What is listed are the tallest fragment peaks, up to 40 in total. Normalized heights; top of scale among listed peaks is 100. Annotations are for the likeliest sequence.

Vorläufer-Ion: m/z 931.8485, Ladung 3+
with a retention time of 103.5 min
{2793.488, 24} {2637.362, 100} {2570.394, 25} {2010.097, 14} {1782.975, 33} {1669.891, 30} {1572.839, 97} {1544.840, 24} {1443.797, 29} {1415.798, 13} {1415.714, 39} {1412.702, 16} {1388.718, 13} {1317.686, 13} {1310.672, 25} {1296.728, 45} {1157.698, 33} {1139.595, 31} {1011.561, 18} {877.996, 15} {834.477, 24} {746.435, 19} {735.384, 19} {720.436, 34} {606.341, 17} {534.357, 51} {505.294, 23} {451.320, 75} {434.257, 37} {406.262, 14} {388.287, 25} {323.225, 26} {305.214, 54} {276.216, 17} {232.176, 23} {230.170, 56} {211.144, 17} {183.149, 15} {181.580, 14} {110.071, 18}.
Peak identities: y1 at 451.320 | y5 at 1011.561 | b1 at 434.257 | b2 at 505.294 | b3 at 606.341 | b4 at 735.384 | b6 at 1296.728 | b7 at 1443.797 | b8 at 1572.839 | b9 at 1669.891 | b10 at 1782.975 | b12 at 2010.097 | y2-CH4SO at 534.357 | y3-CH4SO at 720.436 | y4-CH4SO at 834.477 | y7-CH4SO at 1157.698 | a1 at 406.262 | a7 at 1415.798 | a8 at 1544.840 | cleaved tag at 305.214
Hits:
1. (+304.21)-EATEK(+304.21)EFEPLLNWM(+15.99)K(+304.21) [99%]
PTMs: a TMTpro tag on the N-terminus, a TMTpro tag on K5, oxidation on M14 and a TMTpro tag on K15; Formula: C109[13C]21H204N22[15N]6O36S; Calculated monoisotopic mass: 2792.5240 Da; Precursor error: -0.1 ppm; Share of listed intensity explained: 56%; Organism: Mus musculus; Order not shown by the fragments: K5-E6, L11-N12, W13-M14

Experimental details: Species: Mus musculus. Recorded for this sample: material: chondrocytes; extract: total protein (unenriched); fraction: 06. Proteins were digested with trypsin. Which instrument? Orbitrap Fusion Lumos.